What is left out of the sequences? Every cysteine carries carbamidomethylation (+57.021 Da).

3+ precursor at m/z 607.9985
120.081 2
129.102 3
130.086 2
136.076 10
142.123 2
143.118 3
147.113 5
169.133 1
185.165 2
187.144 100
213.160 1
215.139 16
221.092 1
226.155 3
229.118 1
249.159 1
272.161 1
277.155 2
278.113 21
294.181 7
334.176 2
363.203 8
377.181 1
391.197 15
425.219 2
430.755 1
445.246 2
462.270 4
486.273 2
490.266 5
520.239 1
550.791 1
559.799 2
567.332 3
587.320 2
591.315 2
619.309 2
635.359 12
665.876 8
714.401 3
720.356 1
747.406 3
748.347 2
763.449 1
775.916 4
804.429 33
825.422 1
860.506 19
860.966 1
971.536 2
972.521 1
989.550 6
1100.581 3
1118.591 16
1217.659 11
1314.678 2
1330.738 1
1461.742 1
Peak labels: 147.113 [y1 +K], 294.181 [y2 +F], 425.219 [y3 +M], 635.359 [y5 +PL], 763.449 [y6 +K], 860.506 [y7 +P], 430.755 [y7^2+], 989.550 [y8 +E], 1118.591 [y9 +E], 559.799 [y9^2+], 1217.659 [y10 +V], 1330.738 [y11 +L], 665.876 [y11^2+], 747.406 [y12^2+ +Y], 775.916 [y13^2+ +G], 804.429 [y14^2+ +G], 860.966 [y15^2+ +L], 215.139 [b2 +TL], 272.161 [b3 +G], 129.102 [y1-H2O], 130.086 [y1-NH3], 277.155 [y2-NH3], 971.536 [y8-H2O], 972.521 [y8-NH3], 486.273 [y8-H2O^2+], 1100.581 [y9-H2O], 550.791 [y9-H2O^2+], 587.320 [b6-H2O], 187.144 [a2], 185.165 [LV-CO internal], 213.160 [LV internal], 221.092 [GY internal], 226.155 [PK internal], 229.118 [VE internal], 278.113 [GGY internal], 334.176 [GYL internal], 391.197 [LGGY internal], 567.332 [PKPLM internal], 714.401 [PKPLMF internal], 120.081 [F immonium], 136.076 [Y immonium]
Peptide: TLGGYLVEEPKPLMFK, very high
Precursor error: -0.5 ppm
Share of listed intensity explained: 90%
Bonds covered: 14 of 15
Precursor neutral mass: 1820.974 Da

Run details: Sample conditions: run type: standard. Precursors were fragmented using HCD. Source: synthetic peptides.